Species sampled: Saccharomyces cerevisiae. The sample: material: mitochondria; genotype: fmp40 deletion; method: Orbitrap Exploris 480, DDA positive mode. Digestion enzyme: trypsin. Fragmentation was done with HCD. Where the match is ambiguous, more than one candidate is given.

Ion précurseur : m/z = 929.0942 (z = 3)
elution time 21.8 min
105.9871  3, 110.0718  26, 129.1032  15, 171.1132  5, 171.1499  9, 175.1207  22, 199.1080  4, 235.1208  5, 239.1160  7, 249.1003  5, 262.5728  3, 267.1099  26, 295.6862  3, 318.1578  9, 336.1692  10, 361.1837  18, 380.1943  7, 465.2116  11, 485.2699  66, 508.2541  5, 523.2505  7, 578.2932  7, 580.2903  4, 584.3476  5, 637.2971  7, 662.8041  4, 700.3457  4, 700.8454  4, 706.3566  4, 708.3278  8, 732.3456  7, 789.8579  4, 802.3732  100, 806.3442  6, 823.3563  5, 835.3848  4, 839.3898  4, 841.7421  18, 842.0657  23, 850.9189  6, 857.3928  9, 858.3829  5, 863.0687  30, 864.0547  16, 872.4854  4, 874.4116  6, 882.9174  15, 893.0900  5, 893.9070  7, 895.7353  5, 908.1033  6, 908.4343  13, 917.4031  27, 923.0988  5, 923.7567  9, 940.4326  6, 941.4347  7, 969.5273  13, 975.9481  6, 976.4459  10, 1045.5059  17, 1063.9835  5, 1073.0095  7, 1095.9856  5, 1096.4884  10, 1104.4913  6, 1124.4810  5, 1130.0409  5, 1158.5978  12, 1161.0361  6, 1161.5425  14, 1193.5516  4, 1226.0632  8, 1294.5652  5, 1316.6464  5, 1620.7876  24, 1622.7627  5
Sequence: TPHEIQEAN(+0.98)SVDM(+15.99)SALKDPQTDADR, firm
Calculated mass: 2784.2508 Da
Mass error: +3.6 ppm
Backbone bonds with an ion: 18 of 24
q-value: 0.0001
Taxon: Saccharomyces cerevisiae
Observed mass: 2784.261 Da
Stretches of unproven order: T1-P2, S14-A15, P19-D22, A23-D24
Peak assignments: 802.37 y7, 917.40 y8, 110.07 immonium H, 267.11 int. HE, 175.12 y1, 361.18 y3, 1045.51 y9, 882.92 y16 2+, 1161.54 y21 2+ 13C, 1158.60 y10, 465.21 b4, 1096.49 b20-NH3 2+, 976.45 y18 2+ 13C, 336.17 b3, 318.16 b3-H2O, 578.29 b5, 380.19 int. HEI, 732.35 y13 2+, 523.25 y9 2+, 239.12 int. HE-CO, 975.95 y18 2+, 940.43 y17 2+, 1104.49 y20 2+, 1161.04 y21 2+, 508.25 int. HEIQ, 249.10 int. HE-H2O, 1316.65 y12, 235.12 int. PH, 171.11 a2, 923.10 prec-H2O 3+, 1095.99 b20-H2O 2+, 199.11 b2, 835.38 b7, 839.39 y15 2+, 700.85 y13-CH4SO 2+ 13C, 789.86 y14 2+, 700.35 y13-CH4SO 2+, 706.36 b6